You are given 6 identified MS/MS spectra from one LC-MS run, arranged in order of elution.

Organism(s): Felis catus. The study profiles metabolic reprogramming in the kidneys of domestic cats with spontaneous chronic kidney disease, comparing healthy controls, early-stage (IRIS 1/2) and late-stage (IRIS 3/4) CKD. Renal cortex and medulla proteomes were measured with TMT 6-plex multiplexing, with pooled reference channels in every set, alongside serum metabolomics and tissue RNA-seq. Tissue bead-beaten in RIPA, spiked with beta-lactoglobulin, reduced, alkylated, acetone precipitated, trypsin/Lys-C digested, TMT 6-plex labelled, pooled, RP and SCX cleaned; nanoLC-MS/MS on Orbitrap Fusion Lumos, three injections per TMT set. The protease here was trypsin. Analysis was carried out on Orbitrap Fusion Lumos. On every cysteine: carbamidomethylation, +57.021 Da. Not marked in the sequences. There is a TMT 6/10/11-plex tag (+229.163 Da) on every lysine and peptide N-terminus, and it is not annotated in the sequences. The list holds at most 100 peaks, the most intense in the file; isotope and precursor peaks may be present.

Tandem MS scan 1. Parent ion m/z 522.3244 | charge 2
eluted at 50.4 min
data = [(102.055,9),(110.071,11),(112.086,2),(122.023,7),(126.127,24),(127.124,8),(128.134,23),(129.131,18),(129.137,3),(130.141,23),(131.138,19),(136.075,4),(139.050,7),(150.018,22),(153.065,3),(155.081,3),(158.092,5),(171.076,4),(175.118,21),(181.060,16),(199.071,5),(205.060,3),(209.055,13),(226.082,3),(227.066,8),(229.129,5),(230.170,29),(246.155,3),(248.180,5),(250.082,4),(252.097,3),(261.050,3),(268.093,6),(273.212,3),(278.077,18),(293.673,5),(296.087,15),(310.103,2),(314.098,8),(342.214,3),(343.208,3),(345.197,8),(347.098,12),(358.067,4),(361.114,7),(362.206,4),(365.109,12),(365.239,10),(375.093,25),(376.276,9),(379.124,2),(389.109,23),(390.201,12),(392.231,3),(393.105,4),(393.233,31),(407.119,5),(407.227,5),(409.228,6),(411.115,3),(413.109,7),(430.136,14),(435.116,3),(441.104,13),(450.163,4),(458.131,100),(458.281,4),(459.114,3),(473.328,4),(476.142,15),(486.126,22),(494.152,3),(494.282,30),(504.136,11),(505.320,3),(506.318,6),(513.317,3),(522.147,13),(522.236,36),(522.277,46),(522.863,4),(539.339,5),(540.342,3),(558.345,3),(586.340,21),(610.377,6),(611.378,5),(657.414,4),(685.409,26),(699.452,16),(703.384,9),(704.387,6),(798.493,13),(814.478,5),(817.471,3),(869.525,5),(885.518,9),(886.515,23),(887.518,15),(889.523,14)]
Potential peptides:
- DLQVLAR: 0.95
Peak identities:
- 230.170: intact tag
- 685.409: b4
- 126.127: reporter ion
- 128.134: reporter ion
- 130.141: reporter ion
- 586.340: b3
- 175.118: y1
- 131.138: reporter ion
- 129.131: reporter ion
- 699.452: y6
- 798.493: b5
- 345.197: b1
- 127.124: reporter ion
- 158.092: y1-NH3
- 869.525: b6
- 229.129: y2-NH3
- 458.281: b2
- 657.414: a4
- 513.317: precursor-H2O^2+
- 342.214: y3-NH3
- 246.155: y2
- 129.137: reporter ion
- 558.345: a3
- 112.086: immonium R-NH3

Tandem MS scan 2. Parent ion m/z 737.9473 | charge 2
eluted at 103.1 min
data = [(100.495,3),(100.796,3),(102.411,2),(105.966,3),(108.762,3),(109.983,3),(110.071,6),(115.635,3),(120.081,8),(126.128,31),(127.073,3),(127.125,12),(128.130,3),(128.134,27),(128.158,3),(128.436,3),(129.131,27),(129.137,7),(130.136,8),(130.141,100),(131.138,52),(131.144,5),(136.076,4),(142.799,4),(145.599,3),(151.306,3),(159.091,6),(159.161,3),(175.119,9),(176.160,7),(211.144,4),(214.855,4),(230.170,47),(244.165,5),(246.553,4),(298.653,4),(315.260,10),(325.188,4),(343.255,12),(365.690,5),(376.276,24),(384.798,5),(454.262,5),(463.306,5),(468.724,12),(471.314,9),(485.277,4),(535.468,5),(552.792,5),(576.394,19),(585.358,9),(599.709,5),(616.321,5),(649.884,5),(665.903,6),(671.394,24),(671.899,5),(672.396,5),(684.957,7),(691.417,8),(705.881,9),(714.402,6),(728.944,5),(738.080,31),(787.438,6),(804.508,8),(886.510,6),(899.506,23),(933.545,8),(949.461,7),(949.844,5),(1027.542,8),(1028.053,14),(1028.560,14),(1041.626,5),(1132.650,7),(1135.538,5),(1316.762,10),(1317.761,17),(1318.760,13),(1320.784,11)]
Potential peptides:
- LQAEIDSIK: 0.99
Peak identities:
- 130.141: reporter ion
- 131.138: reporter ion
- 230.170: intact tag
- 126.128: reporter ion
- 128.134: reporter ion
- 129.131: reporter ion
- 376.276: y1
- 671.394: b4
- 899.506: b6
- 576.394: y3
- 343.255: b1
- 127.125: reporter ion
- 315.260: a1
- 471.314: b2
- 933.545: y6
- 691.417: y4
- 804.508: y5
- 130.136: reporter ion
- 1132.650: y8
- 129.137: reporter ion
- 672.396: b4 13C
- 131.144: reporter ion
- 728.944: precursor-H2O^2+
- 128.130: reporter ion

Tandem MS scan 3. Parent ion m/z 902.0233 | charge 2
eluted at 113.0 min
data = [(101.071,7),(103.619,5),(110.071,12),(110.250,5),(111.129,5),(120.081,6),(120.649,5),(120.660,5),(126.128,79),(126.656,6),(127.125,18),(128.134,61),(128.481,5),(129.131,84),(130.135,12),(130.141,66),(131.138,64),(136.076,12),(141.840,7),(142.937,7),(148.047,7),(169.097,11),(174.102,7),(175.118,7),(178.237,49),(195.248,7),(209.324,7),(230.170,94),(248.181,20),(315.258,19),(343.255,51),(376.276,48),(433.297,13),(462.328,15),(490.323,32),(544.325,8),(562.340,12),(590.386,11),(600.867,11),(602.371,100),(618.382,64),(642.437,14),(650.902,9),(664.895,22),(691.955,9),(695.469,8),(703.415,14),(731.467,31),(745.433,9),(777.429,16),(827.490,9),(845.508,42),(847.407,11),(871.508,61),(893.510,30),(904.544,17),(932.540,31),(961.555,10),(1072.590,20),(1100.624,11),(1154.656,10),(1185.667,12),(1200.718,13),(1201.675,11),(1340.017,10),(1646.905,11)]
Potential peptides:
- LFQLNSPATPEK: 0.99
Peak identities:
- 602.371: y3
- 230.170: intact tag
- 129.131: reporter ion
- 126.128: reporter ion
- 130.141: reporter ion
- 131.138: reporter ion
- 618.382: b3
- 871.508: y6
- 128.134: reporter ion
- 343.255: b1
- 376.276: y1
- 845.508: b5
- 490.323: b2
- 731.467: b4
- 932.540: b6
- 893.510: precursor-NH3^2+
- 1072.590: y8
- 315.258: a1
- 127.125: reporter ion
- 904.544: a6
- 462.328: a2
- 703.415: y4
- 130.135: reporter ion
- 1185.667: y9
- 1100.624: b8
- 590.386: a3
- 169.097: internal-PA
- 1201.675: b9
- 101.071: immonium Q
- 120.081: immonium F

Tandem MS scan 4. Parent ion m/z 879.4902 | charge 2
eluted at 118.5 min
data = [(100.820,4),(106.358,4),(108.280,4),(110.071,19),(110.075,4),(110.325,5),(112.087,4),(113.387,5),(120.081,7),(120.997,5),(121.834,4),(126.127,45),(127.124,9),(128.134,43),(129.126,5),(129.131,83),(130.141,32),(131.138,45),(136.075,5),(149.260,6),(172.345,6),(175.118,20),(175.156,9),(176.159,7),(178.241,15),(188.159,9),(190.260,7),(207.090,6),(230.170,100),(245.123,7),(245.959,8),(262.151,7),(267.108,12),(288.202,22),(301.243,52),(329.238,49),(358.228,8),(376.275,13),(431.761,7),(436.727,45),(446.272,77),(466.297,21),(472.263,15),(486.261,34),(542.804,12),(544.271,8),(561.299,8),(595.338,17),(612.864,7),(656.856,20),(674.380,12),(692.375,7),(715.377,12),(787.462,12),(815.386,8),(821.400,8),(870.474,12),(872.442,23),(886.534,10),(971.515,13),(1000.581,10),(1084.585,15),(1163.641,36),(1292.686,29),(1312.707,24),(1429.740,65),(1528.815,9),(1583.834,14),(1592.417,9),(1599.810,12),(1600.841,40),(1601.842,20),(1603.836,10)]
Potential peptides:
- VHEYNVLLDALSR: 0.99
Peak identities:
- 230.170: intact tag
- 129.131: reporter ion
- 446.272: y4
- 1429.740: y12
- 301.243: a1
- 329.238: b1
- 126.127: reporter ion
- 131.138: reporter ion
- 128.134: reporter ion
- 1163.641: y10
- 486.261: b6^2+
- 130.141: reporter ion
- 1292.686: y11
- 1312.707: b9
- 872.442: b5
- 466.297: b2
- 656.856: b9^2+
- 175.118: y1
- 110.071: immonium H
- 595.338: b3
- 1084.585: b7
- 971.515: b6
- 787.462: y7
- 715.377: y12^2+
- 267.108: internal-HE
- 542.804: b7^2+
- 674.380: y6
- 870.474: precursor-H2O^2+
- 886.534: y8
- 1000.581: y9
- 127.124: reporter ion
- 544.271: y5-NH3
- 561.299: y5
- 262.151: y2
- 245.123: y2-NH3
- 692.375: b10^2+
- 136.075: immonium Y
- 129.126: reporter ion
- 112.087: immonium R-NH3

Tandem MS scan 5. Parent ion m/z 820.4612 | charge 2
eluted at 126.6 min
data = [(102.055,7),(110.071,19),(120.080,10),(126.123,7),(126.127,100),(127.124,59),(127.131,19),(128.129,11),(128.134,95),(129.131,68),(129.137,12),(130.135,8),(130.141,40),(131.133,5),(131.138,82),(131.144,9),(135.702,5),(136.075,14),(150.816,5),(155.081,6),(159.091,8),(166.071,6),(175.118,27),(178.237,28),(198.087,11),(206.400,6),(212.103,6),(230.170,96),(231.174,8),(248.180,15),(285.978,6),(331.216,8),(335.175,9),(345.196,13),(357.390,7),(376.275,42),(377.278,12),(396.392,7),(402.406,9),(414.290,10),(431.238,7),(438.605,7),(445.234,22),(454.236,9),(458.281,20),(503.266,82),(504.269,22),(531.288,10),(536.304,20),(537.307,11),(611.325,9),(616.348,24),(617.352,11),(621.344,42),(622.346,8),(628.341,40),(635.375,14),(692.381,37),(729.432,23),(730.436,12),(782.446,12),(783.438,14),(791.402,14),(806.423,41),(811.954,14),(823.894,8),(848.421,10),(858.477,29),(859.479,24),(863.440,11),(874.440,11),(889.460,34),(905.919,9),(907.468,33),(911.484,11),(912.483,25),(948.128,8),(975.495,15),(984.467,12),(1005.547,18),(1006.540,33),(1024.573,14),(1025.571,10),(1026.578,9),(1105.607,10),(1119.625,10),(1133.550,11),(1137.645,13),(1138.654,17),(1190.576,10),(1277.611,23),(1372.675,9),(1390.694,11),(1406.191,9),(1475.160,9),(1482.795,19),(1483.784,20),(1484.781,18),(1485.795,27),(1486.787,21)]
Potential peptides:
- TGDIIEFVCK: 0.99
Peak identities:
- 126.127: reporter ion
- 230.170: intact tag
- 128.134: reporter ion
- 131.138: reporter ion
- 503.266: b3
- 129.131: reporter ion
- 127.124: reporter ion
- 376.275: y1
- 130.141: reporter ion
- 858.477: b6
- 859.479: b6 13C
- 616.348: b4
- 729.432: b5
- 504.269: b3 13C
- 536.304: y2
- 127.131: reporter ion
- 1005.547: b7
- 1138.654: y7 13C
- 811.954: precursor-NH3^2+
- 1024.573: y6
- 635.375: y3
- 1137.645: y7
- 730.436: b5 13C
- 129.137: reporter ion
- 782.446: y4
- 377.278: y1 13C
- 128.129: reporter ion
- 911.484: y5
- 617.352: b4 13C
- 537.307: y2 13C
- 1119.625: y7-H2O
- 120.080: immonium F
- 1025.571: y6 13C
- 131.144: reporter ion
- 1026.578: y6 13C2
- 331.216: b1
- 231.174: intact tag 13C
- 130.135: reporter ion
- 126.123: reporter ion
- 102.055: immonium E
- 131.133: reporter ion
Looks chimeric with: DLYANTVLSGGTTM[Oxidation]YPGIADR (3+, m/z 820.75): y1 175.118, b2 458.281, y5 531.288, b3 621.344, y6 628.341, b4 692.381, y7 791.402, b5 806.423, b6 907.468, b7 1006.540

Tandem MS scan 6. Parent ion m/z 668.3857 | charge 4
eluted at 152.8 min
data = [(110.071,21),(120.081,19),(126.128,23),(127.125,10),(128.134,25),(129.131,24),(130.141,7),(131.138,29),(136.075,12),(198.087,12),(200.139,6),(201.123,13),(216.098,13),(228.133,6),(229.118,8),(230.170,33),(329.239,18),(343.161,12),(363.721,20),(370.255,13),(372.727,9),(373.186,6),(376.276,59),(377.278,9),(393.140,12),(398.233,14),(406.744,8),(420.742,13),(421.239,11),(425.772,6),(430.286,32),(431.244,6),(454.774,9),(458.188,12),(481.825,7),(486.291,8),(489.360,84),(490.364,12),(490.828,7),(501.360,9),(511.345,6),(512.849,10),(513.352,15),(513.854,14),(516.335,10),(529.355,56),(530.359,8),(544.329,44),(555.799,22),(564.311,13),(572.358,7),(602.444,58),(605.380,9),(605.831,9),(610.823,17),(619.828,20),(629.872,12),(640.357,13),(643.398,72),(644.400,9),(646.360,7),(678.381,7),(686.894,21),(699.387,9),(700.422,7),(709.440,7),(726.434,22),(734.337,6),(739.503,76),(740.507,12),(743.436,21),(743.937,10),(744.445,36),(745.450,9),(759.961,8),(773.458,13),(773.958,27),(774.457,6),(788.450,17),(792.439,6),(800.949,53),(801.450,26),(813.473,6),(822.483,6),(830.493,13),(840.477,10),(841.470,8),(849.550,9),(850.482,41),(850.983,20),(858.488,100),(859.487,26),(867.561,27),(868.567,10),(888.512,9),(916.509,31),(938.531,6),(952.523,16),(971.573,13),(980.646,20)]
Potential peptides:
- VTVNTNIVDLNDYLQHILK: 0.99
Peak identities:
- 858.488: b6
- 489.360: y2
- 739.503: y4
- 643.398: b4
- 376.276: y1
- 602.444: y3
- 529.355: b3
- 800.949: y11^2+
- 850.482: y12^2+
- 744.445: b5
- 230.170: intact tag
- 430.286: b2
- 131.138: reporter ion
- 867.561: y5
- 859.487: b6 13C
- 801.450: y11^2+ 13C
- 128.134: reporter ion
- 129.131: reporter ion
- 126.128: reporter ion
- 726.434: b5-H2O
- 743.436: y10^2+
- 110.071: immonium H
- 686.894: y9^2+
- 980.646: y6
- 850.983: y12^2+ 13C
- 329.239: b1
- 201.123: internal-TV
- 971.573: b7
- 830.493: a6
- 370.255: y4^2+
- 216.098: internal-NT
- 393.140: internal-NDY
- 136.075: immonium Y
- 458.188: internal-DLND
- 740.507: y4 13C
- 629.872: y8^2+
- 490.364: y2 13C
- 198.087: internal-NT-H2O
- 343.161: internal-DLN
- 868.567: y5 13C
- 743.937: y10^2+ 13C
- 127.125: reporter ion
- 840.477: b6-H2O
- 377.278: y1 13C
- 644.400: b4 13C
- 745.450: b5 13C
- 501.360: a3
- 229.118: internal-DL
- 530.359: b3 13C
- 841.470: b6-NH3
- 678.381: y9-NH3^2+
- 490.828: y6^2+
- 130.141: reporter ion
- 572.358: y7^2+
- 200.139: internal-NI-CO
- 792.439: y11-NH3^2+
- 511.345: b3-H2O
- 228.133: internal-NI
- 425.772: y5-NH3^2+